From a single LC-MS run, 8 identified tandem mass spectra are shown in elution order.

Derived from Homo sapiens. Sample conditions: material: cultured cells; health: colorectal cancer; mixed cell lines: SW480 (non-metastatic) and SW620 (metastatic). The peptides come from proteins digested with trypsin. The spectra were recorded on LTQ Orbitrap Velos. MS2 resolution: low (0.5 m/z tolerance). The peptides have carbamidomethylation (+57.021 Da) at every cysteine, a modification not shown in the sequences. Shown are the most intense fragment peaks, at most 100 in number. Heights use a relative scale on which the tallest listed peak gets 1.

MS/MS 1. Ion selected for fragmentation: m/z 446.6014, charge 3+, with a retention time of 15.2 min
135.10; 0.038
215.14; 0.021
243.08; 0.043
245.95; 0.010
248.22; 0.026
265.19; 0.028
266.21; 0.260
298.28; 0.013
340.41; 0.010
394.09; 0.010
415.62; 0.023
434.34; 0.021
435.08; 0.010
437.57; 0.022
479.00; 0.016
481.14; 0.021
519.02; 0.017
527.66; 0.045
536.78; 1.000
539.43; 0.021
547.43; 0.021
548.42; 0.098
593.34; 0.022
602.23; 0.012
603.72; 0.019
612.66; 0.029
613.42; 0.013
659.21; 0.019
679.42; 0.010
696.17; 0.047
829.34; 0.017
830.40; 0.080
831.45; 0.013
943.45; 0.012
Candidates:
1) EHVEAIKIGLTK - high
Elemental formula: C60H104N16O18; Calculated monoisotopic mass: 1336.7715 Da; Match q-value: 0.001; Neutral mass: 1336.782 Da
Peak labels:
- y5^2, 266.21
- y10^2 or b10-H2O^2, 536.78
- b5-H2O, 548.42
- b6, 679.42

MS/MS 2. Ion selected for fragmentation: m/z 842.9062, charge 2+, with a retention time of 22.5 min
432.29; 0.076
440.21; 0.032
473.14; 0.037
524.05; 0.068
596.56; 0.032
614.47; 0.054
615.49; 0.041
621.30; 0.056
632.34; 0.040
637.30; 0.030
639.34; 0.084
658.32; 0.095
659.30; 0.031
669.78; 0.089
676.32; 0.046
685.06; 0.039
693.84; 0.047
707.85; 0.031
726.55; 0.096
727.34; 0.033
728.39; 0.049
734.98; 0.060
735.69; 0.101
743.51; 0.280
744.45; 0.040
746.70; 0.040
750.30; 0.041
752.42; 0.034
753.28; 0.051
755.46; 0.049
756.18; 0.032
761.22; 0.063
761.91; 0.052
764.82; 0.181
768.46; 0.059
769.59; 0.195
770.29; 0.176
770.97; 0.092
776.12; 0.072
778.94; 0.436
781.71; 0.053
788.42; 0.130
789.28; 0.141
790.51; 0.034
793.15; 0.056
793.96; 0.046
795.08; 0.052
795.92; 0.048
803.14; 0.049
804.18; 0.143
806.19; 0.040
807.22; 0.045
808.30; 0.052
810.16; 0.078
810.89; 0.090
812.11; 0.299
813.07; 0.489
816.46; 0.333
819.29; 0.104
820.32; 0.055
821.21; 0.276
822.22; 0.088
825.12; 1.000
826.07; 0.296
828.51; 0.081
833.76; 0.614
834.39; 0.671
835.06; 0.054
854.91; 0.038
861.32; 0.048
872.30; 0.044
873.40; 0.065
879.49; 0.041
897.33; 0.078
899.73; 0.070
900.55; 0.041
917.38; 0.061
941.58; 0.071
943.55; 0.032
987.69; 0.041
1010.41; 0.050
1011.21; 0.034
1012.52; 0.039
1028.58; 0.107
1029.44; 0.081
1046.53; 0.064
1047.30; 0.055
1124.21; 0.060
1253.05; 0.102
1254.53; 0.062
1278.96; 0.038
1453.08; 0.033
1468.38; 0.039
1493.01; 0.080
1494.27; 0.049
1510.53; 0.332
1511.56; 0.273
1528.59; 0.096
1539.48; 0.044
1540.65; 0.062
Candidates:
1) KSMYEEEINETRR - very high
Elemental formula: C69H113N21O26S; Calculated monoisotopic mass: 1683.7886 Da; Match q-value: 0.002; Neutral mass: 1683.798 Da
Peak labels:
- y3, 432.29
- b5-H2O, 621.30
- b5, 639.34
- y5-NH3, 658.32
- y5-NH3 13C, 659.30
- y10^2, 669.78
- y11^2, 735.69
- b6-H2O, 750.30
- y12^2, 778.94
- y6, 788.42
- precursor-H2O^2, 833.76
- b7, 897.33
- y7, 917.38
- b8, 1010.41
- y8, 1046.53
- b12, 1510.53
- b12 13C, 1511.56

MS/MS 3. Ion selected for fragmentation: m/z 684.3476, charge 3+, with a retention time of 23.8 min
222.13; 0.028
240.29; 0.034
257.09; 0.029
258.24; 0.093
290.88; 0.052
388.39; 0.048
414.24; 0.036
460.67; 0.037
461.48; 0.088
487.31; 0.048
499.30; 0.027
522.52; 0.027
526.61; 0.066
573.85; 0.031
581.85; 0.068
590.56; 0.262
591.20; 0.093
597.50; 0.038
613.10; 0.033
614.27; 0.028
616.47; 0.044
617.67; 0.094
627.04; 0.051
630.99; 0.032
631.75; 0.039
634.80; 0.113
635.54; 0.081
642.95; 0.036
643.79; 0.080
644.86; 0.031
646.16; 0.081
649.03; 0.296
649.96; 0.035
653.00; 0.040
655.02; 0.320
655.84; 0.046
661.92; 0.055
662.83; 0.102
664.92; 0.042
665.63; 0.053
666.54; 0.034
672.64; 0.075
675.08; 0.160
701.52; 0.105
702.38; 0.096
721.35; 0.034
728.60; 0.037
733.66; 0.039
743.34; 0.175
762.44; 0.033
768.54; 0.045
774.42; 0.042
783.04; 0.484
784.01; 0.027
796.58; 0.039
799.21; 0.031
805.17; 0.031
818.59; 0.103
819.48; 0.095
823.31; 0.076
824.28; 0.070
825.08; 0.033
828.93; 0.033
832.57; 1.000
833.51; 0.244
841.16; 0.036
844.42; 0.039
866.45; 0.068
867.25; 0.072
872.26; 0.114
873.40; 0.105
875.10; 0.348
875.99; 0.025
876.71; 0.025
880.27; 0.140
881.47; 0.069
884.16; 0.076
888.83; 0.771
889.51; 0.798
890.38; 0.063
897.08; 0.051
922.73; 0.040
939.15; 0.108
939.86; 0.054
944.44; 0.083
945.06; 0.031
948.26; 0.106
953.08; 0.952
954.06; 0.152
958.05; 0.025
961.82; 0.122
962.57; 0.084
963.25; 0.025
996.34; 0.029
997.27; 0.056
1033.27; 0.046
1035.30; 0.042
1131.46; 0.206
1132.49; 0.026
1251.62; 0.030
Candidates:
1) RQESLEEGSDRNYVIQK - very high
Elemental formula: C85H139N27O32; Calculated monoisotopic mass: 2050.0079 Da; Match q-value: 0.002; Neutral mass: 2050.021 Da
Peak labels:
- y2-NH3, 258.24
- b3, 414.24
- y4, 487.31
- y10^2, 590.56
- y11^2, 655.02
- b12^2, 701.52
- b6, 743.34
- b13^2, 783.04
- b14^2, 832.57
- b7, 872.26
- y15-H2O^2, 875.10
- b15^2, 888.83
- y16-H2O^2, 939.15
- b16-NH3^2 or b16-H2O^2, 944.44
- y16^2, 948.26
- b16^2, 953.08
- b10, 1131.46
- b10 13C, 1132.49

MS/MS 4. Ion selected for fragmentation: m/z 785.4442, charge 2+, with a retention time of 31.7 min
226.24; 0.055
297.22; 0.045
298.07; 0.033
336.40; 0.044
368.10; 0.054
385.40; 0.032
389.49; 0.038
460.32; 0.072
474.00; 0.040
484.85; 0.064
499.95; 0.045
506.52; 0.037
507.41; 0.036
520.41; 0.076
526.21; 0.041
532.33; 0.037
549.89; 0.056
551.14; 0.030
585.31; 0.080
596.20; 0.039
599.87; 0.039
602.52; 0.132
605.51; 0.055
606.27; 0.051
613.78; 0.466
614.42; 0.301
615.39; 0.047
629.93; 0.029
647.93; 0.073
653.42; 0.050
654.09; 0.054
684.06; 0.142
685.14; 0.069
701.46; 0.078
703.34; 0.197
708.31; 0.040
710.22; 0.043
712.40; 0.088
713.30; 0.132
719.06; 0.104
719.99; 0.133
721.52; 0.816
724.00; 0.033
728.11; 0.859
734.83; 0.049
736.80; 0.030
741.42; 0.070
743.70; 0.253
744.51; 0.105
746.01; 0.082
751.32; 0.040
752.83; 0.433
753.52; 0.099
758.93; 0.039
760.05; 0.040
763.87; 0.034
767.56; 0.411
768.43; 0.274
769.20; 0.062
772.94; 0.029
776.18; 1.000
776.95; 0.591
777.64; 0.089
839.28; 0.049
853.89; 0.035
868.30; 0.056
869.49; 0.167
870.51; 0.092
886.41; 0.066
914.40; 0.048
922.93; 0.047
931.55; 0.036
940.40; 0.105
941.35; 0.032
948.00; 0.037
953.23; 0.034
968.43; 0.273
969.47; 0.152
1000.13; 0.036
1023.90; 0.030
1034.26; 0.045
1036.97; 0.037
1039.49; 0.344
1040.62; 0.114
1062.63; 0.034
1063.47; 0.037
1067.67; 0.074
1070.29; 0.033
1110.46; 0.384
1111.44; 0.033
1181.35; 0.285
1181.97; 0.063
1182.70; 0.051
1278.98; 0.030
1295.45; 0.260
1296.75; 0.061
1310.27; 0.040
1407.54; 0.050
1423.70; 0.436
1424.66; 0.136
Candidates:
1) DLDRIAGQVAAANKK - very high
Elemental formula: C66H116N22O22; Calculated monoisotopic mass: 1568.8635 Da; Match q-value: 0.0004; Neutral mass: 1568.874 Da
Peak labels:
- y4, 460.32
- b5-NH3, 596.20
- y6, 602.52
- y12^2, 613.78
- b6, 684.06
- b6 13C, 685.14
- y7, 701.46
- b14^2, 712.40
- a7, 713.30
- y14-H2O^2, 719.06
- y14^2, 728.11
- b7, 741.42
- precursor-H2O^2, 776.18
- b8 or y9-NH3, 869.49
- y9, 886.41
- y10-NH3 or a9, 940.40
- b9, 968.43
- b9 13C, 969.47
- b10, 1039.49
- b10 13C, 1040.62
- b11, 1110.46
- b11 13C, 1111.44
- b12, 1181.35
- b13, 1295.45
- b14, 1423.70
- b14 13C, 1424.66

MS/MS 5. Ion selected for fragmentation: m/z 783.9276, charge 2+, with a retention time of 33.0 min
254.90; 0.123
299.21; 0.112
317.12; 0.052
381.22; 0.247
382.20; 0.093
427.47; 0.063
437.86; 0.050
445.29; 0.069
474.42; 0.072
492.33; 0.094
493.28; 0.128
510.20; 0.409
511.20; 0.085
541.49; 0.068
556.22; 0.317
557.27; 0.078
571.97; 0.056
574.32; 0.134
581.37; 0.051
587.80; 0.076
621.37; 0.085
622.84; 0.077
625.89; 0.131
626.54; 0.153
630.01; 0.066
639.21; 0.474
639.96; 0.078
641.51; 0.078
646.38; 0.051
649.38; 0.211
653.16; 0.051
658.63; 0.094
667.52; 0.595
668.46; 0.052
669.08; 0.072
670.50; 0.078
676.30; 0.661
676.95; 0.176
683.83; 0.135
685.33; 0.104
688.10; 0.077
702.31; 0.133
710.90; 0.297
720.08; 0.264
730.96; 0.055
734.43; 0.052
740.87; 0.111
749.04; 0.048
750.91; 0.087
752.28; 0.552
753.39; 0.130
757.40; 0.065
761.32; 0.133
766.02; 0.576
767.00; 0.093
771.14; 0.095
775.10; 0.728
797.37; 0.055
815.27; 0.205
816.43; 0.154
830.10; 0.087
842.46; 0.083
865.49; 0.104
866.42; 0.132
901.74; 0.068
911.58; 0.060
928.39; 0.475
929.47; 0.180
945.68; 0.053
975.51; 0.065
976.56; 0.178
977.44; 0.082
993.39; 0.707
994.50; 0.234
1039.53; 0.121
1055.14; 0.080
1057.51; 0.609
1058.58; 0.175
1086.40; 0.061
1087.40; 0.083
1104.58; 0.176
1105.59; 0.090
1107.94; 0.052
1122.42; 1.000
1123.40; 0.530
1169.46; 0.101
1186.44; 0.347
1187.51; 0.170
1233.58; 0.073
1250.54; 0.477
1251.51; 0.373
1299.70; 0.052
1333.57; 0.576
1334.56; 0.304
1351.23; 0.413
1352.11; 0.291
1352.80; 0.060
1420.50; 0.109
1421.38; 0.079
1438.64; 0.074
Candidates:
1) SKTKEQILEEFSK - very high
Elemental formula: C69H115N17O24; Calculated monoisotopic mass: 1565.8301 Da; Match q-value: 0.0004; Neutral mass: 1565.841 Da
Peak labels:
- b3-H2O, 299.21
- b3, 317.12
- y3, 381.22
- b4, 445.29
- y4, 510.20
- y4 13C, 511.20
- b5-H2O, 556.22
- b5, 574.32
- y10^2, 625.89
- y5, 639.21
- b11^2 or y11-H2O^2, 667.52
- y11^2, 676.30
- b6-NH3, 685.33
- b6, 702.31
- b12^2, 710.90
- y6, 752.28
- y6 13C, 753.39
- precursor-H2O^2, 775.10
- b7-H2O, 797.37
- b7, 815.27
- y7, 865.49
- b8, 928.39
- b8 13C, 929.47
- y8-H2O, 975.51
- y8, 993.39
- y8 13C, 994.50
- b9-H2O, 1039.53
- b9, 1057.51
- b9 13C, 1058.58
- y9, 1122.42
- y9 13C, 1123.40
- b10-NH3, 1169.46
- b10, 1186.44
- b10 13C, 1187.51
- y10-NH3, 1233.58
- y10, 1250.54
- y10 13C, 1251.51
- b11, 1333.57
- b11 13C, 1334.56
- b12, 1420.50
- b12 13C, 1421.38

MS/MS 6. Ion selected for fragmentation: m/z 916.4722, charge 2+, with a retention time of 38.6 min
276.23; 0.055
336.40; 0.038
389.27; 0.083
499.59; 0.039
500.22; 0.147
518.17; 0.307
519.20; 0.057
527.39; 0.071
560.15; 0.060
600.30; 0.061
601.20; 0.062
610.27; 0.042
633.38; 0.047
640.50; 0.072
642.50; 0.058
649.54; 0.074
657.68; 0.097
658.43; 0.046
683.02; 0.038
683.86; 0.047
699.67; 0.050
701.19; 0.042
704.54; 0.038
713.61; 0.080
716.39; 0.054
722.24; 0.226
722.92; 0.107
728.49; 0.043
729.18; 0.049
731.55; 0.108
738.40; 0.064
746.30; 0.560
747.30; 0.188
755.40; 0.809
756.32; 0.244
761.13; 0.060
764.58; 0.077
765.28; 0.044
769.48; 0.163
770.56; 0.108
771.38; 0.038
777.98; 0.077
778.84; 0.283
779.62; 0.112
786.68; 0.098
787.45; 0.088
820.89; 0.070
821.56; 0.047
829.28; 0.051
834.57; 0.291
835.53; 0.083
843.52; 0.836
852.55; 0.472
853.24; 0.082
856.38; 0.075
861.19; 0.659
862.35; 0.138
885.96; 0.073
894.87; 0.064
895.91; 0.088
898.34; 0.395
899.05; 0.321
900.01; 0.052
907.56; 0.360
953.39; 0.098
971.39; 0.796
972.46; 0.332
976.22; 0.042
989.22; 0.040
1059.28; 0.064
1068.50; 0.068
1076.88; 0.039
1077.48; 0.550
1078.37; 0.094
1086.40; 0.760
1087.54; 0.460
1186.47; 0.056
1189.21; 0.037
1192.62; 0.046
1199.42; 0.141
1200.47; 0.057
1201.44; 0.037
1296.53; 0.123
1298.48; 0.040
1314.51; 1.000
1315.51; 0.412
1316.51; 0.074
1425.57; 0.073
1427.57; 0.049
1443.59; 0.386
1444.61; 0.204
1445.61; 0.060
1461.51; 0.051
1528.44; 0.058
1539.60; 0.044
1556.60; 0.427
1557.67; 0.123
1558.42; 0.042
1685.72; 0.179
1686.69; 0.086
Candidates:
1) KIERLDTDDLDEIEK - very high
Elemental formula: C77H130N20O31; Calculated monoisotopic mass: 1830.9211 Da; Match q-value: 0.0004; Neutral mass: 1830.930 Da
Peak labels:
- y3, 389.27
- y4-H2O, 500.22
- y4, 518.17
- y4 13C, 519.20
- b11^2, 657.68
- b12^2 or y12-H2O^2, 722.24
- y6-NH3, 729.18
- y12^2, 731.55
- b6-NH3, 738.40
- y6, 746.30
- y6 13C, 747.30
- b6, 755.40
- b6 13C, 756.32
- b13^2, 778.84
- b14^2 or y14-H2O^2, 843.52
- y14^2, 852.55
- b7, 856.38
- y7, 861.19
- y7 13C, 862.35
- precursor-H2O^2, 907.56
- b8-H2O, 953.39
- b8, 971.39
- b8 13C, 972.46
- y9-H2O, 1059.28
- b9-H2O, 1068.50
- y9, 1077.48
- y9 13C, 1078.37
- b9, 1086.40
- b9 13C, 1087.54
- b10, 1199.42
- b10 13C, 1200.47
- b11-H2O, 1296.53
- b11, 1314.51
- b11 13C, 1315.51
- b12-H2O, 1425.57
- b12, 1443.59
- y12, 1461.51
- b13-NH3, 1539.60
- b13, 1556.60
- b13 13C, 1557.67
- b14, 1685.72

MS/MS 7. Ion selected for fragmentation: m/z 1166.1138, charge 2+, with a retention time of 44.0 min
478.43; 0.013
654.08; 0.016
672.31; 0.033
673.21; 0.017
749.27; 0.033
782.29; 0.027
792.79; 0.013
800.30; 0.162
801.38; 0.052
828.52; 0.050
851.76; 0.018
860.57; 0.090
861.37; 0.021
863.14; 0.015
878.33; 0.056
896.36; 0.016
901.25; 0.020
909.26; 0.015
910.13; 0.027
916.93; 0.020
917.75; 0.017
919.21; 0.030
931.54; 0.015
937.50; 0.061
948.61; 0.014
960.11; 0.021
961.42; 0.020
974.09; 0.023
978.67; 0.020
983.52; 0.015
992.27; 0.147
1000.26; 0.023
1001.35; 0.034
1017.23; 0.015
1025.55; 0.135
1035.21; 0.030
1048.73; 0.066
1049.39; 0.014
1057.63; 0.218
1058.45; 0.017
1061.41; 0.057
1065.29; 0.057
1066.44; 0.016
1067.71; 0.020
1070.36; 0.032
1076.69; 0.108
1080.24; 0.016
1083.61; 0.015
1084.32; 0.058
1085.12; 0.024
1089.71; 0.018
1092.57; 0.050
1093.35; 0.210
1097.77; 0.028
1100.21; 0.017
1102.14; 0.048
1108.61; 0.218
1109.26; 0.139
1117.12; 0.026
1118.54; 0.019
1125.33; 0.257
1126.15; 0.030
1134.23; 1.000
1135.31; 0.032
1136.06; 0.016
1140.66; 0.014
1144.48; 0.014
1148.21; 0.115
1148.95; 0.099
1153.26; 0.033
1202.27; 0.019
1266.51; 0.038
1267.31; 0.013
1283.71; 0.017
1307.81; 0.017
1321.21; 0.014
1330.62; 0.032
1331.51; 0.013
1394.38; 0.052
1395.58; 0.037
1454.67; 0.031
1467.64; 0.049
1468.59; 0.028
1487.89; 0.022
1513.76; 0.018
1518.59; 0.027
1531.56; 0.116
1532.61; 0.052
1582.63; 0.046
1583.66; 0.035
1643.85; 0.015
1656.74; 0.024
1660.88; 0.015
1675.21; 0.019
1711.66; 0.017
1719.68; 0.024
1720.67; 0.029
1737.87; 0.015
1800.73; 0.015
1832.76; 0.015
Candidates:
1) DGNVLLHEM(+15.99)QIQHPTASLIAK - very high
Elemental formula: C101H167N29O32S; Calculated monoisotopic mass: 2330.2053 Da; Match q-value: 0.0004; Neutral mass: 2330.213 Da
Peak labels:
- b7, 749.27
- y8-H2O, 782.29
- y8, 800.30
- y8 13C, 801.38
- y15^2, 860.57
- b8, 878.33
- y16^2, 916.93
- y9, 937.50
- b9, 1025.55
- b19^2, 1057.63
- b20^2, 1093.35
- y20^2, 1108.61
- a10, 1125.33
- b10, 1153.26
- b11, 1266.51
- b11 13C, 1267.31
- b12, 1394.38
- b12 13C, 1395.58
- b13, 1531.56
- b13 13C, 1532.61
- y14, 1582.63
- y14 13C, 1583.66
- y15, 1719.68
- y15 13C, 1720.67

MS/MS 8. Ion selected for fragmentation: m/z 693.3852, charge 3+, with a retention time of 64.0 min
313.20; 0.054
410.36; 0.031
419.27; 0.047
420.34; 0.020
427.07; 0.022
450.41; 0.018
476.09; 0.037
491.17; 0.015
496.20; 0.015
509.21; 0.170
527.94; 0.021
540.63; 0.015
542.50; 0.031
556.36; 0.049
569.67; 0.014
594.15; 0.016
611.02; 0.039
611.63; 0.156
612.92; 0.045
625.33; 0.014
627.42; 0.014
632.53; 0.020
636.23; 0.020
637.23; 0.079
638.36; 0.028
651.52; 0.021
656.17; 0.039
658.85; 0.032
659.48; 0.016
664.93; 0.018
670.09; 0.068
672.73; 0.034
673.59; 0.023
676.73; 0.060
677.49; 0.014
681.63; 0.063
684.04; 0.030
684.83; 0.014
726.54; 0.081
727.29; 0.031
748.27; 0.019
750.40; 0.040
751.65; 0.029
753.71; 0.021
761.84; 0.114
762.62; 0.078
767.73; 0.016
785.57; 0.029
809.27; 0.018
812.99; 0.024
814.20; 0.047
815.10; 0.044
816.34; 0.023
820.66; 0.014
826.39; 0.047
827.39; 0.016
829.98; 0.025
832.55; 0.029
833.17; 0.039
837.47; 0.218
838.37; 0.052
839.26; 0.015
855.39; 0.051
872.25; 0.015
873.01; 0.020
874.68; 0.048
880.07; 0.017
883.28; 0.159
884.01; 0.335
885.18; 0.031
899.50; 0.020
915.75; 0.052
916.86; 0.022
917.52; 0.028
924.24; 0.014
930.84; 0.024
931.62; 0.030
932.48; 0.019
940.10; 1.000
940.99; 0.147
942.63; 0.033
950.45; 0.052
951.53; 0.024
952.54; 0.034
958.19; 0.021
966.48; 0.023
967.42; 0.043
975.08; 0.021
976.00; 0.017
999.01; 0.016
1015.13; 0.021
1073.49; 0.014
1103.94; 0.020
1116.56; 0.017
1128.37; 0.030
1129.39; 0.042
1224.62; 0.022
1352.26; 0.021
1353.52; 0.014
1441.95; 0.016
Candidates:
1) AKINEAVECLLSLKAQYK - very high
Elemental formula: C92H156N24O28S; Calculated monoisotopic mass: 2077.1242 Da; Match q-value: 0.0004; Neutral mass: 2077.134 Da
Peak labels:
- b3, 313.20
- y4, 509.21
- b5, 556.36
- y5, 637.23
- y5 13C, 638.36
- y12^2 or b7, 726.54
- y6, 750.40
- y13^2, 761.84
- b14^2, 785.57
- y14^2, 826.39
- y7, 837.47
- b8, 855.39
- y15^2, 883.28
- y16^2, 940.10
- y8, 950.45
- y8 13C, 951.53
- b17^2, 966.48